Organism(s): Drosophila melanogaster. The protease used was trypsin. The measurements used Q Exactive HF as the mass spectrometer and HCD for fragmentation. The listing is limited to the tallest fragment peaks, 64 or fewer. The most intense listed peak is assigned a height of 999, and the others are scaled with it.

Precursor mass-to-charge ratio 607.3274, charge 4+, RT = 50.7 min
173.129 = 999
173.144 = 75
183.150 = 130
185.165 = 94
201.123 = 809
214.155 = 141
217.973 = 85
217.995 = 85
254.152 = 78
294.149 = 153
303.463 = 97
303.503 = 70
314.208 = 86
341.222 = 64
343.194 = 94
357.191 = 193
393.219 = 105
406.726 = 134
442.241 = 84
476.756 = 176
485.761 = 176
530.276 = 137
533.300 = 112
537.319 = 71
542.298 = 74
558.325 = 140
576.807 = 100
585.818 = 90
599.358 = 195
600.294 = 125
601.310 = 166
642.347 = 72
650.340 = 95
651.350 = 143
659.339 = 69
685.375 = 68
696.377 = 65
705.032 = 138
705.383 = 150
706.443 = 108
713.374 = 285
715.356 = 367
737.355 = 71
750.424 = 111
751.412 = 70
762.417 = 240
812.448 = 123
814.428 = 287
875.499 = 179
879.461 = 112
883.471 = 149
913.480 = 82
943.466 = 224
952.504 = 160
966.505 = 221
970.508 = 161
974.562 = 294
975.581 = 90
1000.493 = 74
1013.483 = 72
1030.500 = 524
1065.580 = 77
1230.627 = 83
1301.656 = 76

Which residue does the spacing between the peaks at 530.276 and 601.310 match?
The match is alanine (A): gap 71.034, residue mass 71.037.

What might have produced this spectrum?
* SLIPLHDHLVASLSEVNAHVM(ox)K | high, 99%

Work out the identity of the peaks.
294.149 -> y2 | 393.219 -> y3 | 530.276 -> y4 | 601.310 -> y5 | 715.356 -> y6 | 814.428 -> y7 | 943.466 -> y8 | 1030.500 -> y9 | 1230.627 -> y11 | 1301.656 -> y12 | 705.032 -> y19(3+) | 201.123 -> b2 | 314.208 -> b3 | 913.480 -> b8 | 750.424 -> y7-CH4SO | 966.505 -> y9-CH4SO | 1013.483 -> y9-NH3 | 173.129 -> a2 | 600.294 -> internal-PLHDH | 713.374 -> internal-PLHDHL